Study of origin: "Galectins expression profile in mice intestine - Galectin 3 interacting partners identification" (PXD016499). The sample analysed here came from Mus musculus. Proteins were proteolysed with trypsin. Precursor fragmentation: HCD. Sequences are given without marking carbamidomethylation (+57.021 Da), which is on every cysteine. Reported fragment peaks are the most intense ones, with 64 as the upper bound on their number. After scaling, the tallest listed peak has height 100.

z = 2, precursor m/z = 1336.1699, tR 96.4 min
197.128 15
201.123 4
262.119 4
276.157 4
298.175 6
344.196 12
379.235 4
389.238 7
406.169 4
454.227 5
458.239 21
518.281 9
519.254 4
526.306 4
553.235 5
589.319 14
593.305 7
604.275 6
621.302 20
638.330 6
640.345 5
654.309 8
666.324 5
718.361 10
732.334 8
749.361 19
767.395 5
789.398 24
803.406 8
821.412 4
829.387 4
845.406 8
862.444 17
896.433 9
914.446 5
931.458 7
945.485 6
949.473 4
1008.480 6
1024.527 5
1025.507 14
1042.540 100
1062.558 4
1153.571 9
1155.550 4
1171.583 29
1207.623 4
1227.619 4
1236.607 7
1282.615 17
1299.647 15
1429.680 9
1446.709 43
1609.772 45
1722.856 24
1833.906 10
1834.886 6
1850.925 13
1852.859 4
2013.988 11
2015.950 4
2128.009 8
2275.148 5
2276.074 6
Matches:
1. SIPVFNYQLYFQEPGVAEAELEK	0.99
Calculated mass: 2670.3217 Da
Precursor mass error: +1.3 ppm
Backbone bonds with an ion: 18 of 22
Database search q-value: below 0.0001
Species: Mus musculus
Order not shown by the fragments: S1-I2, V4-F5, G15-V16, E22-K23
Matched peaks: 197.128: PV internal; 201.123: b2; 262.119: FN internal; 276.157: y2; 298.175: b3; 344.196: PVF internal; 379.235: b4-H2O; 389.238: y3; 406.169: NYQ internal; 454.227: PGVAE internal; 458.239: PVFN internal; 518.281: y4; 519.254: NYQL internal; 526.306: b5-H2O; 553.235: FNYQ internal; 589.319: y5; 621.302: PVFNY internal; 640.345: b6-H2O; 718.361: y6; 749.361: PVFNYQ internal; 789.398: y7; 803.406: b7-H2O; 821.412: b7; 931.458: b8-H2O; 945.485: y9; 949.473: b8; 1024.527: y10-H2O; 1025.507: y10-NH3; 1042.540: y10; 1062.558: b9; 1153.571: y11-H2O; 1171.583: y11; 1207.623: b10-H2O; 1282.615: y12-NH3; 1299.647: y12; 1429.680: y13-NH3; 1446.709: y13; 1609.772: y14; 1722.856: y15; 1833.906: y16-NH3; 1850.925: y16; 2013.988: y17; 2128.009: y18